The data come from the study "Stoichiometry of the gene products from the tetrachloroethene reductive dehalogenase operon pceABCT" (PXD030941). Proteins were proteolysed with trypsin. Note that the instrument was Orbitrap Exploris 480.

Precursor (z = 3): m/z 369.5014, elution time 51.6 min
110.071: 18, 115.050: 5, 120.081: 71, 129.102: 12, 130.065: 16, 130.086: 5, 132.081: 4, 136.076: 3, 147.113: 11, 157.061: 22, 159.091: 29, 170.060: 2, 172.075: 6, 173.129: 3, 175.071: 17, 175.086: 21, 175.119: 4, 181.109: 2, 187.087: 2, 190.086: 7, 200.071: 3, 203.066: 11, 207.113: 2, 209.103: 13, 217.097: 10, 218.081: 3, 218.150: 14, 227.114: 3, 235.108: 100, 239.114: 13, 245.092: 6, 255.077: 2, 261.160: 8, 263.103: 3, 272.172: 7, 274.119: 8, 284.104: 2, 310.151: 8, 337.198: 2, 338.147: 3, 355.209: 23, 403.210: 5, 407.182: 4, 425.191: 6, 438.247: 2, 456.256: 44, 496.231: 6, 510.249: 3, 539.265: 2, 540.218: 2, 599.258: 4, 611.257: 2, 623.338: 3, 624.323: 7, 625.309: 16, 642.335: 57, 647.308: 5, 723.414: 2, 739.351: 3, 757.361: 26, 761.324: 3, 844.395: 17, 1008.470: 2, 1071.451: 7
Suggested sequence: DFSDWTHAK - almost certain, 99%
Error: -0.5 ppm
Intensity explained: 75%
Bonds covered: 8 of 8
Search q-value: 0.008
Residues whose order the peaks leave open: none
What each peak is: [(235.108, "a(2)"), (120.081, "imm. F"), (642.335, "y(5)"), (456.256, "y(4)"), (159.091, "imm. W"), (757.361, "y(6)"), (355.209, "y(3)"), (110.071, "imm. H"), (175.071, "internal SD-CO"), (844.395, "y(7)"), (625.309, "y(5)-NH3"), (218.150, "y(2)"), (239.114, "internal TH"), (209.103, "internal HA"), (129.102, "y(1)-H2O"), (203.066, "internal SD"), (147.113, "y(1)"), (310.151, "internal THA"), (624.323, "y(5)-H2O"), (425.191, "internal WTH"), (496.231, "y(8)++"), (245.092, "b(2)-H2O"), (130.086, "y(1)-NH3"), (407.182, "internal WTH-H2O"), (263.103, "b(2)"), (739.351, "y(6)-H2O"), (181.109, "internal HA-CO"), (438.247, "y(4)-H2O"), (337.198, "y(3)-H2O"), (540.218, "internal DWTH")]